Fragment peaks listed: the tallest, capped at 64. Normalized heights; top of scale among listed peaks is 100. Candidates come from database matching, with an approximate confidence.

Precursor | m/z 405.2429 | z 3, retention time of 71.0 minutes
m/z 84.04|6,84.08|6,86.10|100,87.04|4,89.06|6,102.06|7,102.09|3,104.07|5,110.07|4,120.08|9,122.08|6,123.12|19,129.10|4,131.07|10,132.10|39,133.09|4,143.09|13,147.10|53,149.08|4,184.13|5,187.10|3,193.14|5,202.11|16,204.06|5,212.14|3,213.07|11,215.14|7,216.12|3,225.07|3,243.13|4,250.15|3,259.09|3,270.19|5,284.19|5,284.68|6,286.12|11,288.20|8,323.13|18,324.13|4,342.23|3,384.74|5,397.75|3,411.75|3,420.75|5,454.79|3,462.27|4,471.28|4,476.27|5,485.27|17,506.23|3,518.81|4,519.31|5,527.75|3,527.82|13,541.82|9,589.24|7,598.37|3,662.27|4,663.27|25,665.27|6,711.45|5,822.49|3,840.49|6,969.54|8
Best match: LERKAIEELL (confidence 99%)
Modifications: none | Molecular formula: C54H96N14O17 | Precursor error: -0.8 ppm | Intensity explained: 40% | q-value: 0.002 | Source protein: Protein POLR1D, isoform 2 (POLR1D, P0DPB5) | Residues: 7-16 | Taxon: Homo sapiens
Matched peaks:
86.10,immonium L/I
132.10,y1
485.27,b8++
541.82,b9++
969.54,b8
215.14,a2
102.06,immonium E
840.49,b7
84.08,immonium K-NH3
84.04,immonium E-H2O
711.45,b6
420.75,b7++
476.27,b8-H2O++
243.13,b2
822.49,b7-H2O
598.37,b5
411.75,b7-H2O++

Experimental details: The sample was taken from Homo sapiens. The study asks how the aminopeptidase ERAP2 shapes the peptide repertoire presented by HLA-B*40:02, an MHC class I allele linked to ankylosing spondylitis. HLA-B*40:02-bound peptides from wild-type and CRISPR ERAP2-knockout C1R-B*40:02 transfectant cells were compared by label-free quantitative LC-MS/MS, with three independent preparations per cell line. Enzyme: none (no digestion step). The peptide ions were fragmented by HCD; the mass spectrometer was Q Exactive.